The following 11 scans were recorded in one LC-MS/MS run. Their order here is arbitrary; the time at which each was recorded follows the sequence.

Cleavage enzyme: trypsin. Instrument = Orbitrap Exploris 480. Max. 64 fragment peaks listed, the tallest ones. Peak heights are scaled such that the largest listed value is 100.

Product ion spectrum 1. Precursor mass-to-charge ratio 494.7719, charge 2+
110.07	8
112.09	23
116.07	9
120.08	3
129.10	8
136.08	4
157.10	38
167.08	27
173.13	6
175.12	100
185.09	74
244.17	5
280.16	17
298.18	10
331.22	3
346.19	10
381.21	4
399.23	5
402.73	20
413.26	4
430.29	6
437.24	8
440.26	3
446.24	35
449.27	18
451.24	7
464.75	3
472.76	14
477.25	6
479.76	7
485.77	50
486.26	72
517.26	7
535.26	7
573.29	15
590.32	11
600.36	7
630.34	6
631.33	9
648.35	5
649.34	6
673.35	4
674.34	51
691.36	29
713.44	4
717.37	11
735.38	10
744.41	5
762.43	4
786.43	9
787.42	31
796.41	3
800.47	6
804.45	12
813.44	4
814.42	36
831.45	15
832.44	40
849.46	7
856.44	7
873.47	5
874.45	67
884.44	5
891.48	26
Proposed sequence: PSITC(cam)VRR
Estimated probability: 0.99
Peak labels: R-NH3 immonium at 112.09; a2 at 157.10; b2-H2O at 167.08; y1 at 175.12; b2 at 185.09; b3-H2O at 280.16; b3 at 298.18; y2 at 331.22; y5++ at 346.19; b4-H2O at 381.21; b4 at 399.23; y6++ at 402.73; y3-NH3 at 413.26; y3 at 430.29; y7-H2O++ at 437.24; y7++ at 446.24; prec-H2O++ at 485.77; prec-NH3++ at 486.26; internal TC(cam)VR at 517.26; y4-NH3 at 573.29; y4 at 590.32; y5-H2O at 673.35; y5-NH3 at 674.34; y5 at 691.36; a7 at 786.43; y6-NH3 at 787.42; b7-H2O at 796.41; y6 at 804.45; b7 at 814.42; y7-H2O at 873.47; y7-NH3 at 874.45; y7 at 891.48
RT: 14.2 min

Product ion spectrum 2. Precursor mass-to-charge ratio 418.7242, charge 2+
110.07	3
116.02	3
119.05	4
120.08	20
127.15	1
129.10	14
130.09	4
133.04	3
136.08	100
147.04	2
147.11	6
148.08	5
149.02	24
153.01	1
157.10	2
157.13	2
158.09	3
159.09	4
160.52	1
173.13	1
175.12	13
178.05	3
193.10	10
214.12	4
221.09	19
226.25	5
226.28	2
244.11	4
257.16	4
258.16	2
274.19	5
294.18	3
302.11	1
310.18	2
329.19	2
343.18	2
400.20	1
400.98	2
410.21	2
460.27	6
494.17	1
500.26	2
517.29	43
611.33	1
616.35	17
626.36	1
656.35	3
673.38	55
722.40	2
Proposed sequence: YGVGWVR
Estimated probability: 0.99
Peak labels: internal GV-CO at 129.10; Y immonium at 136.08; internal GV at 157.10; y1-NH3 at 158.09; W immonium at 159.09; y1 at 175.12; a2 at 193.10; internal GVG at 214.12; b2 at 221.09; internal GW at 244.11; y2-NH3 at 257.16; y2 at 274.19; internal VGW at 343.18; internal GVGW at 400.20; prec-NH3++ at 410.21; y3 at 460.27; y4-NH3 at 500.26; y4 at 517.29; y5 at 616.35; y6-NH3 at 656.35; y6 at 673.38
RT: 19.7 min

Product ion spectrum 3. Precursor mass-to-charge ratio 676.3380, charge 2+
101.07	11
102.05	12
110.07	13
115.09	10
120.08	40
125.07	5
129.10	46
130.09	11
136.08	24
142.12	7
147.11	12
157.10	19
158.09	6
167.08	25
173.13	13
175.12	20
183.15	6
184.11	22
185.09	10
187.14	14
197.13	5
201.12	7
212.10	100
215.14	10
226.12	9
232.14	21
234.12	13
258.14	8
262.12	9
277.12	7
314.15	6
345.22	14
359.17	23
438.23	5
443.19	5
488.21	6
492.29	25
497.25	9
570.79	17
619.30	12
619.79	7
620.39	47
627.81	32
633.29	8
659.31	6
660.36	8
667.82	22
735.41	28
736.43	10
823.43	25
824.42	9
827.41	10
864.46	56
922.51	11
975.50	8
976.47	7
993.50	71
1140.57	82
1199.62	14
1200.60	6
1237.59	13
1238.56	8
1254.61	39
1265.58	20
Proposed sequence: PNFEEDKFLGR
Estimated probability: 0.99
Peak labels: E immonium at 102.05; F immonium at 120.08; y1-NH3 at 158.09; y1 at 175.12; a2 at 184.11; b2 at 212.10; y2 at 232.14; internal NF-CO at 234.12; internal NF at 262.12; internal FE at 277.12; y3 at 345.22; b3 at 359.17; b4 at 488.21; y4 at 492.29; y8++ at 497.25; y9++ at 570.79; y10-NH3++ at 619.30; y5 at 620.39; y10++ at 627.81; prec-NH3++ at 667.82; y6 at 735.41; y7 at 864.46; y8-H2O at 975.50; y8-NH3 at 976.47; y8 at 993.50; y9 at 1140.57; y10-NH3 at 1237.59; y10 at 1254.61
RT: 22.8 min

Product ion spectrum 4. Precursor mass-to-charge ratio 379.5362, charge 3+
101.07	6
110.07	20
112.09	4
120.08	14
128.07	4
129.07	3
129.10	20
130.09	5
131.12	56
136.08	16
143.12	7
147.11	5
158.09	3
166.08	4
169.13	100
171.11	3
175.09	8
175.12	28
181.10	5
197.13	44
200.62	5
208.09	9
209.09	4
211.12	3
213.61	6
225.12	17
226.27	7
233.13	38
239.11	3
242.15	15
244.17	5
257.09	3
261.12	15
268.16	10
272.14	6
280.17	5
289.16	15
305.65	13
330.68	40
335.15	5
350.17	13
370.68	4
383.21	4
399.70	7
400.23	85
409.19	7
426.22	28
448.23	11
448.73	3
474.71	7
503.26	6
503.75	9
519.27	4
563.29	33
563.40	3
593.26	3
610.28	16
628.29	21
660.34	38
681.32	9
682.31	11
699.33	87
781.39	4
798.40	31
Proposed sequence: IQPVAW(ox)HNR
Estimated probability: 0.90
Peak labels: Q immonium at 101.07; H immonium at 110.07; R-NH3 immonium at 112.09; y1-NH3 at 158.09; y1 at 175.12; y3++ at 213.61; b2-NH3 at 225.12; b2 at 242.15; internal PVA at 268.16; y2-NH3 at 272.14; y2 at 289.16; y5++ at 350.17; y6++ at 399.70; y3-NH3 at 409.19; y3 at 426.22; y7++ at 448.23; y8-NH3++ at 503.75; y4-H2O at 610.28; y4 at 628.29; y5-NH3 at 682.31; y5 at 699.33; y6 at 798.40
RT: 11.0 min

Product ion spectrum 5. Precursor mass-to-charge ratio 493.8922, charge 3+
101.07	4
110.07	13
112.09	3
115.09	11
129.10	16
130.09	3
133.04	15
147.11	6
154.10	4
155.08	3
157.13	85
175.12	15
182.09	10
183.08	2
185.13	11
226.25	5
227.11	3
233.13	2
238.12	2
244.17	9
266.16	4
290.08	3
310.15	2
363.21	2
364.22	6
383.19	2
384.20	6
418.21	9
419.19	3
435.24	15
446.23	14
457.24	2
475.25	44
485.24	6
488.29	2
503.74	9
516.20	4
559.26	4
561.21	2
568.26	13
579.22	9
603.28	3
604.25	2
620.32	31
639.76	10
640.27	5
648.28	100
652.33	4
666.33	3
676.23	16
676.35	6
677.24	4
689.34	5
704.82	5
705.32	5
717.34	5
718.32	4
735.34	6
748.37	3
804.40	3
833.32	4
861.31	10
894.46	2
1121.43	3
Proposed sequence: AIC(cam)EDRN(deam)GQPYR
Estimated probability: 0.99
Peak labels: Q immonium at 101.07; R-NH3 immonium at 112.09; C(cam) immonium at 133.04; a2 at 157.13; y1 at 175.12; b2 at 185.13; internal C(cam)E at 290.08; y3-NH3 at 418.21; y3 at 435.24; y7++ at 446.23; y8++ at 503.74; internal EDRN(deam) at 516.20; y9-H2O++ at 559.26; internal C(cam)EDR at 561.21; y9++ at 568.26; y5-NH3 at 603.28; y5 at 620.32; y10-NH3++ at 639.76; y10++ at 648.28; y11++ at 704.82; y11++ iso1 at 705.32; y6 at 735.34
RT: 9.7 min

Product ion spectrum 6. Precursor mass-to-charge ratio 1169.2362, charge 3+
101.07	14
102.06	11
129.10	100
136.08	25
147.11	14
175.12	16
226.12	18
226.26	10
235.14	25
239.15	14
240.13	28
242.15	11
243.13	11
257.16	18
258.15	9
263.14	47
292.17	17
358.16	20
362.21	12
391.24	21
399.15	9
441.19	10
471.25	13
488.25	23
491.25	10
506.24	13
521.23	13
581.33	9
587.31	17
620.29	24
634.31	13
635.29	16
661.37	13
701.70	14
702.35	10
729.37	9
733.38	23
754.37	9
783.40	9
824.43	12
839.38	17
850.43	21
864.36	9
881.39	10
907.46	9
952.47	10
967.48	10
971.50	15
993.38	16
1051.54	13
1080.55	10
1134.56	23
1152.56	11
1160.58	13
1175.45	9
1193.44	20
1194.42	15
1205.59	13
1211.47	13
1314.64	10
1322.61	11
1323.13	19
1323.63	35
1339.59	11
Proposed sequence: VYVEELKPTPEGDLEILLQKW(diox)ENDEC(cam)AQK
Estimated probability: 0.90
Peak labels: Q immonium at 101.07; E immonium at 102.06; y1-H2O at 129.10; Y immonium at 136.08; y1 at 147.11; a2 at 235.14; y2-H2O at 257.16; y2-NH3 at 258.15; b2 at 263.14; internal VEE at 358.16; b3 at 362.21; internal PEGD at 399.15; b8-NH3++ at 471.25; b4 at 491.25; y4 at 506.24; internal YVEE at 521.23; b5 at 620.29; y5 at 635.29; b13++ at 729.37; b6 at 733.38; b15++ at 850.43; y7 at 864.36; y8 at 993.38; y9-H2O at 1193.44; y9-NH3 at 1194.42; y9 at 1211.47; y22++ at 1323.13; y22++ iso1 at 1323.63
RT: 28.7 min

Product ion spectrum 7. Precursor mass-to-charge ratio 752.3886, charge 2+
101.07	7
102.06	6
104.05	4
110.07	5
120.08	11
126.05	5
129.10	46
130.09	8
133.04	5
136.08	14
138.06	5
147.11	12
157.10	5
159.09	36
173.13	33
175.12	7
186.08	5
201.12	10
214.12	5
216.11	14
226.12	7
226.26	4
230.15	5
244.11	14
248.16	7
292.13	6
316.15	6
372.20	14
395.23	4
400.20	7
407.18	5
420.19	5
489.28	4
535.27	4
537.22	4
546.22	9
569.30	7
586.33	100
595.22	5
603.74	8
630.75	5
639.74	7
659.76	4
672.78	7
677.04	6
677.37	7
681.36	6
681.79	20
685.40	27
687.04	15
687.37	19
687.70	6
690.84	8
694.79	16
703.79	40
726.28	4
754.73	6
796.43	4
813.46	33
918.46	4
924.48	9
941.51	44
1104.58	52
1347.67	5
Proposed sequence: GVGWYQQVPGSGLR
Estimated probability: 0.99
Peak labels: Q immonium at 101.07; a2 at 129.10; Y immonium at 136.08; b2 at 157.10; W immonium at 159.09; y1 at 175.12; b3 at 214.12; internal GW-CO at 216.11; internal GW at 244.11; internal YQ at 292.13; a4 at 372.20; b4 at 400.20; internal YQQ at 420.19; y5 at 489.28; y6-NH3 at 569.30; y6 at 586.33; y7 at 685.40; y8-NH3 at 796.43; y8 at 813.46; y9-NH3 at 924.48; y9 at 941.51; y10 at 1104.58; y12 at 1347.67
RT: 24.6 min

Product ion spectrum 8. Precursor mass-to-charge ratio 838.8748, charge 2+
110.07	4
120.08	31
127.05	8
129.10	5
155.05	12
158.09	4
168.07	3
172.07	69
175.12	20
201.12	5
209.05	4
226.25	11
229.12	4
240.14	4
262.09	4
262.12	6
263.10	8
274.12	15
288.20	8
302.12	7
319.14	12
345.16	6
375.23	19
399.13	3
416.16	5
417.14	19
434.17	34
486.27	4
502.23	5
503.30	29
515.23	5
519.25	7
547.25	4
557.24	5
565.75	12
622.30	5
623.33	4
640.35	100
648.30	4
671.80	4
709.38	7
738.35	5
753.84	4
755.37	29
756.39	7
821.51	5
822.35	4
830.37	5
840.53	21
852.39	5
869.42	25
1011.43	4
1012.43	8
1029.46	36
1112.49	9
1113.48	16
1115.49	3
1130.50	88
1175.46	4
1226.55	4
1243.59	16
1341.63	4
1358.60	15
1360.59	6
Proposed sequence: GNFDITC(cam)NN(deam)HQSIR
Estimated probability: 0.99
Peak labels: H immonium at 110.07; F immonium at 120.08; b2-NH3 at 155.05; y1-NH3 at 158.09; b2 at 172.07; y1 at 175.12; internal SI at 201.12; internal DI at 229.12; internal TC(cam) at 262.09; internal NF at 262.12; internal FD at 263.10; y2 at 288.20; b3-NH3 at 302.12; b3 at 319.14; y3 at 375.23; b4-H2O at 416.16; b4-NH3 at 417.14; b4 at 434.17; y4-NH3 at 486.27; y4 at 503.30; y8++ at 515.23; a5 at 519.25; b5 at 547.25; y9-NH3++ at 557.24; y9++ at 565.75; y10++ at 622.30; y5-NH3 at 623.33; y5 at 640.35; b6 at 648.30; y6-NH3 at 738.35; y6 at 755.37; y7-NH3 at 852.39; y7 at 869.42; y8-NH3 at 1012.43; y8 at 1029.46; y9-H2O at 1112.49; y9-NH3 at 1113.48; y9 at 1130.50; y10-NH3 at 1226.55; y10 at 1243.59; y11 at 1358.60
RT: 15.9 min

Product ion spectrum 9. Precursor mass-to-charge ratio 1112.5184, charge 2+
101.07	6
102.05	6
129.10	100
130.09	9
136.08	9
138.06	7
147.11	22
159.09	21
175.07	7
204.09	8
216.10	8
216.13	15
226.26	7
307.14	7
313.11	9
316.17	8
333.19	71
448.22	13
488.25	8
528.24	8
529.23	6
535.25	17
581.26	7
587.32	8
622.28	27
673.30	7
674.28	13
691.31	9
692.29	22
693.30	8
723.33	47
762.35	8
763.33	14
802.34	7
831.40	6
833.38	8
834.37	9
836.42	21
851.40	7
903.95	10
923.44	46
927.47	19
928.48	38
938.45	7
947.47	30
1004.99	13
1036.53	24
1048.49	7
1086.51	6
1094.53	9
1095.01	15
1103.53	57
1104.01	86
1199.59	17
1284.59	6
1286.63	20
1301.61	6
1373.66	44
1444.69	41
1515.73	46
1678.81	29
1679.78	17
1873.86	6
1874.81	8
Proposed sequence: QSN(deam)SKYAASSYLSLTSSDWK
Estimated probability: 0.99
Peak labels: a1 at 101.07; y1-H2O at 129.10; y1-NH3 at 130.09; Y immonium at 136.08; y1 at 147.11; W immonium at 159.09; internal SS at 175.07; b2 at 216.10; internal SK at 216.13; b3-H2O at 313.11; y2-NH3 at 316.17; y2 at 333.19; y3 at 448.22; b5-H2O at 528.24; b5-NH3 at 529.23; y4 at 535.25; y5 at 622.28; b6-H2O at 691.31; b6-NH3 at 692.29; y6 at 723.33; b7-H2O at 762.35; b7-NH3 at 763.33; b8-H2O at 833.38; b8-NH3 at 834.37; y7 at 836.42; b8 at 851.40; y16++ at 903.95; y8 at 923.44; y17-H2O++ at 938.45; y17++ at 947.47; y18++ at 1004.99; y9 at 1036.53; y19++ at 1048.49; prec-H2O++ at 1103.53; prec-NH3++ at 1104.01; y10 at 1199.59; y11 at 1286.63; b12 at 1301.61; y12 at 1373.66; y13 at 1444.69; y14 at 1515.73; y15 at 1678.81; b18-H2O at 1873.86; b18-NH3 at 1874.81
RT: 26.4 min

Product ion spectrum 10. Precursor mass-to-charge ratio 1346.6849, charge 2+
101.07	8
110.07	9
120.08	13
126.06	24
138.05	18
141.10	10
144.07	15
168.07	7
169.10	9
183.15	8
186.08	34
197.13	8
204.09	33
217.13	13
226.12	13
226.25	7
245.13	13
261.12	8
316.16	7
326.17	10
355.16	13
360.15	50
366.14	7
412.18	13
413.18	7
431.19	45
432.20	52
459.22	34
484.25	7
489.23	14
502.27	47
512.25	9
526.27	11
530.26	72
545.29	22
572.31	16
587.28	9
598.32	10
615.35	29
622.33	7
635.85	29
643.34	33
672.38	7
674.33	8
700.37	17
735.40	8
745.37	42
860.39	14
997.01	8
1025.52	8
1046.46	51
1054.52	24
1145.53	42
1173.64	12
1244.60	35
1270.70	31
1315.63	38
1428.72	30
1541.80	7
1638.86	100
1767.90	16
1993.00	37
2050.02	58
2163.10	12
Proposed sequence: APFDVIGPQEPILAVVGEDAELPC(cam)R
Estimated probability: 0.99
Peak labels: Q immonium at 101.07; F immonium at 120.08; a2 at 141.10; b2 at 169.10; internal PF-CO at 217.13; internal PQ at 226.12; internal PF at 245.13; b3 at 316.16; internal PQE at 355.16; internal PFD at 360.15; internal GPQE at 412.18; b4-H2O at 413.18; y3 at 432.20; internal PFDV at 459.22; a5 at 502.27; b5-H2O at 512.25; b5 at 530.26; y4 at 545.29; internal PFDVI at 572.31; a6 at 615.35; b6 at 643.34; y5 at 674.33; b7 at 700.37; y6 at 745.37; y7 at 860.39; y18++ at 997.01; y19++ at 1025.52; y9 at 1046.46; b10 at 1054.52; y10 at 1145.53; y11 at 1244.60; y12 at 1315.63; y13 at 1428.72; y14 at 1541.80; y15 at 1638.86; y16 at 1767.90; y18 at 1993.00; y19 at 2050.02; y20 at 2163.10
RT: 31.5 min

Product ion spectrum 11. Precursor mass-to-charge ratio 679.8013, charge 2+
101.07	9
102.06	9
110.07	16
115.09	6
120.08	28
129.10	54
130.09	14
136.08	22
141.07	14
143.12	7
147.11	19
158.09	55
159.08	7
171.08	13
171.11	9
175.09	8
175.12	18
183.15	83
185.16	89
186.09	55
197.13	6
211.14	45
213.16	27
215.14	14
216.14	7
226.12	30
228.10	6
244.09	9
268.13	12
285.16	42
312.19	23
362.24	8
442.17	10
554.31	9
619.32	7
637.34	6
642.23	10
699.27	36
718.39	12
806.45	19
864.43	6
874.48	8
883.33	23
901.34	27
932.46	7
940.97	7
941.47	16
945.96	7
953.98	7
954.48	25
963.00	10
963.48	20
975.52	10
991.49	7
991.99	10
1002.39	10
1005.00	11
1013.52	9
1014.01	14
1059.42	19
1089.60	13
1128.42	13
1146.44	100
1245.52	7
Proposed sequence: LVSGTW(ox)GC(cam)FC(cam)R
Estimated probability: 0.90
Peak labels: F immonium at 120.08; y1-NH3 at 158.09; y1 at 175.12; a2 at 185.16; b2 at 213.16; y5 at 699.27; y6 at 901.34; y7 at 1002.39; y8 at 1059.42; y9-H2O at 1128.42; y9 at 1146.44; y10 at 1245.52
RT: 20.8 min